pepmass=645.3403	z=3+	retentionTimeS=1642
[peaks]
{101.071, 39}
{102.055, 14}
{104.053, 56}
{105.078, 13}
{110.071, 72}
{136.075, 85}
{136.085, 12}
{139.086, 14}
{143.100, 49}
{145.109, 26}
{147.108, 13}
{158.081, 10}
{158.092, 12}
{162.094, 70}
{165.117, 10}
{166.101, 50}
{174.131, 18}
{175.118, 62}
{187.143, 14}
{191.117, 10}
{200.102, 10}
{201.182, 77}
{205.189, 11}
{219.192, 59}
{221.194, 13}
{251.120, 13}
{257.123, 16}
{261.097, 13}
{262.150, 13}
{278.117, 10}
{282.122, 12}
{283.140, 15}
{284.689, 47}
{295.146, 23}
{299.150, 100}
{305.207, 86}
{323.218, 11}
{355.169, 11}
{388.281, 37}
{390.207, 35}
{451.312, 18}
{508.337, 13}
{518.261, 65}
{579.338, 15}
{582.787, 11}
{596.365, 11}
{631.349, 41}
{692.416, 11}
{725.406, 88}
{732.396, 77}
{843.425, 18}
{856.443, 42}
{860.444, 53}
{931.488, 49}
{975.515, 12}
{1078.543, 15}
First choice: K(itraq8)YEMFAQTLQQSR (55%); or (itraq8)-KYEMFAQTLQQSR (45%)
The fragments leave the site open.
Observed mass: 1932.999 Da
Assigned peaks under the best match: 101.071 = Imm-Q, 102.055 = Imm-E, 104.053 = Imm-M, 136.075 = Imm-Y, 158.092 = y1-NH3, 175.118 = y1, 200.102 = int AQ, 251.120 = y4-NH3^2, 257.123 = int QQ, 262.150 = y2, 305.207 = cleaved tag, 390.207 = y3, 518.261 = y4, 579.338 = b2-NH3, 596.365 = b2, 631.349 = y5, 725.406 = b3, 732.396 = y6, 843.425 = y7-NH3, 856.443 = b4, 860.444 = y7, 931.488 = y8, 1078.543 = y9

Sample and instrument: Cleavage enzyme: trypsin. Spectra were acquired on Q Exactive.